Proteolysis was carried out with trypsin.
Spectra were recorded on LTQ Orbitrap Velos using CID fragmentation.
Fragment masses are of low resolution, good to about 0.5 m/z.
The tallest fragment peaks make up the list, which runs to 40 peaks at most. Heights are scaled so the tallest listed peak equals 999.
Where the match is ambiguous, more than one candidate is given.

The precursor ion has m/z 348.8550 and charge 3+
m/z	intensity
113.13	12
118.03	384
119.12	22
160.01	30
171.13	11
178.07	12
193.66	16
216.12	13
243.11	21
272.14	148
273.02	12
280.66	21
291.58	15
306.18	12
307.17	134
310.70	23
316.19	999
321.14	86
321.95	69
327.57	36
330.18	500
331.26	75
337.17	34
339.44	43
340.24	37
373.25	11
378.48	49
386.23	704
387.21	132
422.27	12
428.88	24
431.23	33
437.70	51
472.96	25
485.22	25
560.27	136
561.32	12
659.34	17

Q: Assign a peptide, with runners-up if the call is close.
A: VAIM(ox)EVNPR (firm, 99%)

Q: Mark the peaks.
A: {"b2": 171.13, "y4++": 243.11, "y2": 272.14, "b5++": 280.66, "b6-H2O++": 321.14, "b6++": 330.18, "y3": 386.23, "y7-H2O++": 428.88, "b4": 431.23, "y7++": 437.70, "y4": 485.22, "b5": 560.27, "b5 iso1": 561.32, "b6": 659.34}

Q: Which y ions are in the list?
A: y2, y3, y4 and y7.

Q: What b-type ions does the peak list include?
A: b2, b4, b5 and b6.

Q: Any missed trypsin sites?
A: No.

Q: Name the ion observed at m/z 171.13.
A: The peak at m/z 171.13 is the ion b2, which here means the first 2 residues (VA), charge 1+.